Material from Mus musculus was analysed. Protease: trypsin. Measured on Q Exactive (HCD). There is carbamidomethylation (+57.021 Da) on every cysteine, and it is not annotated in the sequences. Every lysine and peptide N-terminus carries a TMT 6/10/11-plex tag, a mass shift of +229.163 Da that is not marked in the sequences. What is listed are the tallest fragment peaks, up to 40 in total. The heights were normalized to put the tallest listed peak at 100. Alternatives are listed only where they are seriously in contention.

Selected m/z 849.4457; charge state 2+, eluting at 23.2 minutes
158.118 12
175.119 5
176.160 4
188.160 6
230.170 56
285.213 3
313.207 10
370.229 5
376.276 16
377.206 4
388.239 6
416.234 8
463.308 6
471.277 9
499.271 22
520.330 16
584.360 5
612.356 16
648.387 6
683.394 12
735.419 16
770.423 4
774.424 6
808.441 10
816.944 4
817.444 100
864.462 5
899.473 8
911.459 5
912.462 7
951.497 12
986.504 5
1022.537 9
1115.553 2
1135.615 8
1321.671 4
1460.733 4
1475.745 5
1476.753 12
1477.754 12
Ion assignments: y1 +K at 376.276, y2 +S at 463.308, y3 +G at 520.330, y4 +Q at 648.387, y5 +S at 735.419, y6 +E at 864.462, y7 +S at 951.497, y8 +A at 1022.537, y9 +L at 1135.615, y11 +GE at 1321.671, b1 +M[+15.9949] at 377.206, b2-CH4SO at 370.229, b3-CH4SO at 499.271, b4-CH4SO at 612.356, b5-CH4SO at 683.394, b6-CH4SO at 770.423, b7-CH4SO at 899.473, b8-CH4SO at 986.504, precursor-CH4SO^2 at 817.444, whole tag at 230.170
Call: M[+15.9949]GELASESQGSK
Posterior probability: 0.99
Modified residues: oxidation on M1
Cleavages seen: 10 of 11
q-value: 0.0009
From protein: BAR/IMD domain-containing adapter protein 2 (Baiap2, Q8BKX1)
Stretches of unproven order: G2-E3